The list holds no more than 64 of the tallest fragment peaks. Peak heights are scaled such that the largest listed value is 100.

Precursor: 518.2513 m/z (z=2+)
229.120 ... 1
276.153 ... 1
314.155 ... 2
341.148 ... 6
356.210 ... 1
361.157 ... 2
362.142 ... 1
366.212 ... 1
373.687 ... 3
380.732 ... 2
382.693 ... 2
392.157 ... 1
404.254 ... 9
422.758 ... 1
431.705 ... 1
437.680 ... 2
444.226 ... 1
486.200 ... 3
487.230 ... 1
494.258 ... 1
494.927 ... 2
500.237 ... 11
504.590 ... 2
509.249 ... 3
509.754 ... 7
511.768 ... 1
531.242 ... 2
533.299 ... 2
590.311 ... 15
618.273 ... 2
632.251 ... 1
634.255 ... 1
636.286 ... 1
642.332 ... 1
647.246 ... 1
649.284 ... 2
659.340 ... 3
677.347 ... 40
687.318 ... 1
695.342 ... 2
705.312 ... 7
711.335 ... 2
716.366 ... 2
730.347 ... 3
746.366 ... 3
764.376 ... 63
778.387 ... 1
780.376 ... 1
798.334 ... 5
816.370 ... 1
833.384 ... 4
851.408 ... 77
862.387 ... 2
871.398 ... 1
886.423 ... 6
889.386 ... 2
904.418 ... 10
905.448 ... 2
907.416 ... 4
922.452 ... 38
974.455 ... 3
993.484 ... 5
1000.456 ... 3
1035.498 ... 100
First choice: (+42.01)-AASSSGEKEK [confident]
PTMs: acetylation on the N-terminus | Molecular formula: C41H70N12O19 | Monoisotopic mass: 1034.4880 Da | Precursor mass error: +0.0 ppm | Cleavages seen: 9 of 9 | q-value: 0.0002 | From protein: Mediator of RNA polymerase II transcription subunit 4 (MED4, Q9NPJ6) | Protein's organism: Homo sapiens | Precursor neutral mass: 1034.488 Da
What each peak is:
1035.50 p
851.41 y(8)
764.38 y(7)
677.35 y(6)
922.45 y(9)
590.31 y(5)
404.25 y(3)
341.15 b(4)-H2O
833.38 y(8)-H2O
746.37 y(7)-H2O
509.25 p-H2O++
373.69 y(7)-H2O++
659.34 y(6)-H2O
889.39 b(9)
382.69 y(7)++
533.30 y(4)
276.15 y(2)
632.25 b(7)

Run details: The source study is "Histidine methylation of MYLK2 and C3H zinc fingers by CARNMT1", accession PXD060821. Species in the dataset: Caenorhabditis elegans and Homo sapiens. The proteins had been digested by trypsin. The experiment used timsTOF Pro as its mass spectrometer.